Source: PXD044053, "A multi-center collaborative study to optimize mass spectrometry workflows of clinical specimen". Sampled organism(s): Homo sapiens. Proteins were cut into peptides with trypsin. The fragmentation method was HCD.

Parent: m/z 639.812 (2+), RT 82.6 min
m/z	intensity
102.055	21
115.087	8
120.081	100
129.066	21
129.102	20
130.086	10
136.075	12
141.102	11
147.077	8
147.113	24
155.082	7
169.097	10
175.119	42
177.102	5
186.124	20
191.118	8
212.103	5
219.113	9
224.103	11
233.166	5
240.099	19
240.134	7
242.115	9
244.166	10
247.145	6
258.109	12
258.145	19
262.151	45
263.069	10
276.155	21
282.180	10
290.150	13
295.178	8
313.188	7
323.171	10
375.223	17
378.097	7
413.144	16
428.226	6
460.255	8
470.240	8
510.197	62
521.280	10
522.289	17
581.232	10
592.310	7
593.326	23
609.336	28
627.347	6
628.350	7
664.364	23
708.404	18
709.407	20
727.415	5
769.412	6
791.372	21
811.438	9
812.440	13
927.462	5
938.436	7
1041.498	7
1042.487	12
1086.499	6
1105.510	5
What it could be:
* GPSVFPLAPC(triox)SR | 90%
Molecular formula: C55H87N15O18S
Calculated monoisotopic mass: 1277.6074 Da
Bonds covered: 9 of 11
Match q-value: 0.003
Precursor neutral mass: 1277.609 Da
What each peak is:
* 175.119 = y1 +R
* 262.151 = y2 +S
* 413.144 = y3 +C(triox)
* 510.197 = y4 +P
* 581.232 = y5 +A
* 791.372 = y7 +PL
* 938.436 = y8 +F
* 155.082 = b2 +GP
* 242.115 = b3 +S
* 769.412 = b8
* 224.103 = b3-H2O
* 323.171 = b4-H2O
* 470.240 = b5-H2O
* 1086.499 = b11-H2O
* 282.180 = int(PLA)
* 120.081 = Imm-F